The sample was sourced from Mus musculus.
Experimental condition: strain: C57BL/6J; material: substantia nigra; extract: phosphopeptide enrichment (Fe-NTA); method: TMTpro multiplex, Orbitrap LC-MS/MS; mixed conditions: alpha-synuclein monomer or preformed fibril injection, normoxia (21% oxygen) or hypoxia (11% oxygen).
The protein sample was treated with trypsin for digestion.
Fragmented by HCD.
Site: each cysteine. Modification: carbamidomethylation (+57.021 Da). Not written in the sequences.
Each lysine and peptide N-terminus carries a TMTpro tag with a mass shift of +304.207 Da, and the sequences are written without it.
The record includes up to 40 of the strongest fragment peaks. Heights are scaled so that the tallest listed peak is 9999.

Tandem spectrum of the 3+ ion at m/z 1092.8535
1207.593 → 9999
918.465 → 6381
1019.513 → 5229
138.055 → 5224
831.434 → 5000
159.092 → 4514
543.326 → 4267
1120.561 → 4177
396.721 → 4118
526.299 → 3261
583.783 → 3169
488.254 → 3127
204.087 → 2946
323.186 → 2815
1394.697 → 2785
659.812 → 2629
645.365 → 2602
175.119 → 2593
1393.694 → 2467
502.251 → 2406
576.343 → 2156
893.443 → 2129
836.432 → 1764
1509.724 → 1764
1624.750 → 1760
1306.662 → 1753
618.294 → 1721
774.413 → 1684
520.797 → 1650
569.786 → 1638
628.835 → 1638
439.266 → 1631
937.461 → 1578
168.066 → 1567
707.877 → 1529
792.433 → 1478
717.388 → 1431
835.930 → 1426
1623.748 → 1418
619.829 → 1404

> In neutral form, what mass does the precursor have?
Neutral mass = 3 × (m/z − 1.00728) = 3275.539 Da.

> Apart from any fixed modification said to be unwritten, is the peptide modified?
Yes, this peptide has phosphorylation on S3.

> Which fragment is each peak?
175.119 [y1]; 543.326 [y5]; 717.388 [y7]; 774.413 [y8]; 831.434 [y9]; 918.465 [y10]; 1019.513 [y11]; 1120.561 [y12]; 1207.593 [y13]; 1306.662 [y14]; 1393.694 [y15]; 1623.748 [y17]; 576.343 [b2]; 502.251 [b5(2+)]; 583.783 [b6(2+)]; 526.299 [y5-NH3]; 645.365 [b3-H3PO4]; 323.186 [b3-H3PO4(2+)]; 792.433 [b4-H3PO4]; 396.721 [b4-H3PO4(2+)]; 618.294 [b7-H2O(2+)]; 628.835 [b8-H3PO4(2+)]; 835.930 [b11-H3PO4(2+)]; 893.443 [b12-H3PO4(2+)]; 488.254 [internal STWL]; 159.092 [imm. W]; 836.432 [b11-H3PO4(2+) isotope]; 1394.697 [y15 isotope]; 1624.750 [y17 isotope]

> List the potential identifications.
RDS(ph)FLYSTWLDDSVSTTSGGSSPGLTR
Certainty: 0.99
Alternatives: none in contention

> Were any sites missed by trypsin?
The sequence shows 1: after R1.

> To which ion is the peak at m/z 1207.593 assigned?
That's y13 at m/z 1207.593, in other words the last 13 residues (STTSGGSSPGLTR), charge 1+.

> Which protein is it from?
Rap1 GTPase-activating protein 1 (Rap1gap, A2ALS5), residues 604 to 630.

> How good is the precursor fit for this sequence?
Theoretical m/z = 1092.8509, thus error = +2.4 ppm.